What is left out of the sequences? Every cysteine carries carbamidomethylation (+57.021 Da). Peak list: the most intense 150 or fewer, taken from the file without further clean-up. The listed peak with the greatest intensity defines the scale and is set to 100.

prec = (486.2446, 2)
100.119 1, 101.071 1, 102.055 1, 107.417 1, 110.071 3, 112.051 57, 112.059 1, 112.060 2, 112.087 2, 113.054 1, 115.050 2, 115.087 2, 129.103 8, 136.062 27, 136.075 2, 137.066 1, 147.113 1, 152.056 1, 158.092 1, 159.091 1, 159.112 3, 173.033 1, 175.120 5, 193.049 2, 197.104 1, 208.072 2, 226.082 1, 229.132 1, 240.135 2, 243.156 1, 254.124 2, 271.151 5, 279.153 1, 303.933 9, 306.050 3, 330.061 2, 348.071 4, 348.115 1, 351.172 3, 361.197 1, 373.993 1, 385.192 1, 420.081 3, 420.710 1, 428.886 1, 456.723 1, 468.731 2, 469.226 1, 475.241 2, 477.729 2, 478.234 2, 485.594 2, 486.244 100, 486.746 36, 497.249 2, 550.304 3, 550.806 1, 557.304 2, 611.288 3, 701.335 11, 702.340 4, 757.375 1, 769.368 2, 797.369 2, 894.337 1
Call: GGRPENWR [0.95]
Modified residues: none
Elemental formula: C41H62N16O12
Theoretical neutral mass: 970.4733 Da
Backbone bonds with an ion: 5 of 7
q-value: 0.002
Protein match: Mucin-2 (Muc2, Q80Z19)
Residues: 277-284
Organism: Mus musculus
Measured neutral mass: 970.475 Da
Peak assignments:
- 102.06: imm. E
- 112.09: imm. R-NH3
- 115.05: b2
- 158.09: y1-NH3
- 159.09: imm. W
- 175.12: y1
- 243.16: a3
- 254.12: b3-NH3
- 271.15: b3
- 351.17: y5++
- 361.20: y2
- 420.71: y6-NH3++
- 475.24: y3
- 477.73: parent-NH3++
- 478.23: parent-NH3++ isotope
- 486.24: parent++
- 486.75: parent++ isotope
- 497.25: b5
- 611.29: b6
- 701.34: y5
- 702.34: y5 isotope
- 769.37: a7
- 797.37: b7

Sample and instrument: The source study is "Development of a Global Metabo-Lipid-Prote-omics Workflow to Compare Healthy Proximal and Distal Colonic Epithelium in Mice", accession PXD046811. Source species: Mus musculus. Sample conditions: genotype: wild type; health: healthy. Cleavage enzyme: trypsin. MS/MS on Q Exactive HF-X, fragmentation by HCD.